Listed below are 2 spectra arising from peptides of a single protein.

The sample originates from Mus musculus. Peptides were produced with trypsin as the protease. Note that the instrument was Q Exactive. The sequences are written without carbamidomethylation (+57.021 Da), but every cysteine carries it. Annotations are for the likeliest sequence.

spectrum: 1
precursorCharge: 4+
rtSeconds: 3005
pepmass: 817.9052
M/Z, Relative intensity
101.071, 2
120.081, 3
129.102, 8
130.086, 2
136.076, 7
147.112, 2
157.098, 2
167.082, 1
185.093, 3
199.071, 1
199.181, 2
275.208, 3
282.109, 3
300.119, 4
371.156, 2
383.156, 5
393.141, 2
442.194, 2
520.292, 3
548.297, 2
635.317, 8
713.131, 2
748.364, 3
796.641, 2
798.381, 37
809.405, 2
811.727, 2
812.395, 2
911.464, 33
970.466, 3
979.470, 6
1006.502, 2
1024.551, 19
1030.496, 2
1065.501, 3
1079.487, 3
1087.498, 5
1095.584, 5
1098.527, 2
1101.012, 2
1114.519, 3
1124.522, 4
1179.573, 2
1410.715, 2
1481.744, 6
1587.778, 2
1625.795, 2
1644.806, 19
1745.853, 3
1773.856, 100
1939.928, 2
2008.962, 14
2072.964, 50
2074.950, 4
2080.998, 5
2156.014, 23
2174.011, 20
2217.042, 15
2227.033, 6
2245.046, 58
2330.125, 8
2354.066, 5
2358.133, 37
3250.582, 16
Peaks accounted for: 147.11 -> y1 +K, 275.21 -> y2 +K, 520.29 -> y4 +NM, 635.32 -> y5 +D, 798.38 -> y6 +Y, 911.46 -> y7 +L, 1024.55 -> y8 +L, 1095.58 -> y9 +A, 548.30 -> y9++, 1410.72 -> b12, 1481.74 -> b13 +A, 1644.81 -> b14 +Y, 1773.86 -> b15 +E, 979.47 -> b17++ +PS, 2072.96 -> b18 +D, 2174.01 -> b19 +T, 1087.50 -> b19++, 2245.05 -> b20 +A, 2358.13 -> b21 +L, 1179.57 -> b21++, 129.10 -> y1-H2O, 130.09 -> y1-NH3, 1939.93 -> b17-H2O, 970.47 -> b17-H2O++, 2156.01 -> b19-H2O, 2227.03 -> b20-H2O, 1114.52 -> b20-NH3++, 1745.85 -> a15, 2217.04 -> a20, 2330.13 -> a21, 157.10 -> int. PS-CO, 167.08 -> int. PS-H2O, 185.09 -> int. PS, 282.11 -> int. PSD-H2O, 300.12 -> int. PSD, 393.14 -> int. YDN, 136.08 -> Y immonium
Putative peptide: ADITGRYSNRLYAYEPSDTALLYDNMKK
Estimated confidence: very high
Runners-up: none in contention

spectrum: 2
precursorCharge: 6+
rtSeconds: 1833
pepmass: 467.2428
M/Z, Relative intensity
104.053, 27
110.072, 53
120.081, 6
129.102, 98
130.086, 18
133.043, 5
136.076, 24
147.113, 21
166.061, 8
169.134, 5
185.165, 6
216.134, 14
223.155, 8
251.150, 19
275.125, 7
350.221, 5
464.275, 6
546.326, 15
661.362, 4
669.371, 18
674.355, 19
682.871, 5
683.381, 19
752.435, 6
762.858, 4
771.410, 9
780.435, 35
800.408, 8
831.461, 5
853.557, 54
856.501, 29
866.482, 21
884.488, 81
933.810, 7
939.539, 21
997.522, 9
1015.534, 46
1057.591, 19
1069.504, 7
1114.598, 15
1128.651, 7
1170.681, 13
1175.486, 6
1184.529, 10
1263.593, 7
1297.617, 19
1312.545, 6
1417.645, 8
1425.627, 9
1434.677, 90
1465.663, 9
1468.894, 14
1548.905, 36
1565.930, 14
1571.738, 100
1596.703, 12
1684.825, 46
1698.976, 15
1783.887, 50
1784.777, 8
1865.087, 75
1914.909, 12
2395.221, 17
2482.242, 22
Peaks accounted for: 147.11 -> y1 +K, 546.33 -> y5, 683.38 -> y6 +H, 780.44 -> y7 +P, 1069.50 -> y9 +EC, 1184.53 -> y10 +D, 1297.62 -> y11 +L, 1434.68 -> y12 +H, 1571.74 -> y13 +H, 1684.83 -> y14 +I, 1783.89 -> y15 +V, 1914.91 -> y16 +M, 2395.22 -> y20, 2482.24 -> y21 +S, 216.13 -> b2 +SK, 674.36 -> b6, 771.41 -> b7 +P, 884.49 -> b8 +L, 1015.53 -> b9 +M, 1114.60 -> b10 +V, 682.87 -> b12++ +IH, 129.10 -> y1-H2O, 130.09 -> y1-NH3, 1417.65 -> y12-NH3, 866.48 -> b8-H2O, 997.52 -> b9-H2O, 856.50 -> a8, 223.16 -> int. IH-CO, 251.15 -> int. IH, 275.13 -> int. HH, 350.22 -> int. VIH, 104.05 -> M immonium, 110.07 -> H immonium, 133.04 -> C(cam) immonium
Putative peptide: SKTSNRPLMVIHHLDECPHSQALK
Estimated confidence: very high
Runners-up: none in contention

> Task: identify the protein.
Anterior gradient protein 2 homolog (Agr2, O88312).

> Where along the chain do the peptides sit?
SKTSNRPLMVIHHLDECPHSQALK (65-88), ADITGRYSNRLYAYEPSDTALLYDNMKK (139-166).

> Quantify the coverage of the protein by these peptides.
52 out of 175 residues (30%).